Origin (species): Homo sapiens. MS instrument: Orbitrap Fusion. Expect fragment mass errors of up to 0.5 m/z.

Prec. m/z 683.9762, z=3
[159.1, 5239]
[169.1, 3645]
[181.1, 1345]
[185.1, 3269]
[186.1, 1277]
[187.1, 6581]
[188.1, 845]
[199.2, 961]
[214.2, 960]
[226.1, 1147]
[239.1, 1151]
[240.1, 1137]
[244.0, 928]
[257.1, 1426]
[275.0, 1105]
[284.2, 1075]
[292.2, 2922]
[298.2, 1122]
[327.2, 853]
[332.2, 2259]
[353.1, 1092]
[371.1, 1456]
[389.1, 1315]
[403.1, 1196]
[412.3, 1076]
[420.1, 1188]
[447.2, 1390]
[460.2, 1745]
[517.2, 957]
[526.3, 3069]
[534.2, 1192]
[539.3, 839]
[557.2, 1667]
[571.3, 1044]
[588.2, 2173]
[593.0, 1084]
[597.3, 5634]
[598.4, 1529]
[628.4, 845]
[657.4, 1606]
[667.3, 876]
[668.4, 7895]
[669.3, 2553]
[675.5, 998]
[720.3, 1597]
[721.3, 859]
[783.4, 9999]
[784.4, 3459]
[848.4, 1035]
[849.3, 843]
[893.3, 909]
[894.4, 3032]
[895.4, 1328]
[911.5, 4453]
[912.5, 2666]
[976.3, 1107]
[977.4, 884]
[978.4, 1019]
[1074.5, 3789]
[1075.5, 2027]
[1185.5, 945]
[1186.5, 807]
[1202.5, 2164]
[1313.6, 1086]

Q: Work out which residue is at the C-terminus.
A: That is arginine (R).

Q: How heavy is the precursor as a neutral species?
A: With 1.00728 as the proton mass, (m/z − 1.00728) × 3 = 2048.907 Da.

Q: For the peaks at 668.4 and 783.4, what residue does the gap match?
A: A gap of 115.0 fits aspartate (D), residue mass 115.0.

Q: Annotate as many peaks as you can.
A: a2 = 159.1; b2-H2O = 169.1; y1 = 185.1; b2 = 187.1; y2 = 298.2; b4-H2O = 371.1; b4 = 389.1; y3 = 412.3; y4 = 526.3; b6 = 557.2; y5 = 597.3; y5 M+1 = 598.4; y6 = 668.4; y6 M+1 = 669.3; b7 = 720.3; b7 M+1 = 721.3; y7 = 783.4; y7 M+1 = 784.4; b8 = 848.4; y8-NH3 = 894.4; y8-NH3 M+1 = 895.4; y8 = 911.5; y8 M+1 = 912.5; b9 = 976.3; y9 = 1074.5; y9 M+1 = 1075.5; y10 = 1202.5; y11-NH3 = 1313.6

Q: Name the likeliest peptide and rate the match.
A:
* GESDPAYQQYQDAANNLR(+10) [99%]

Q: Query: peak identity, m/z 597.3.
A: The annotation at m/z 597.3 is y5, which stands for the last 5 residues (ANNLR), charge 1+.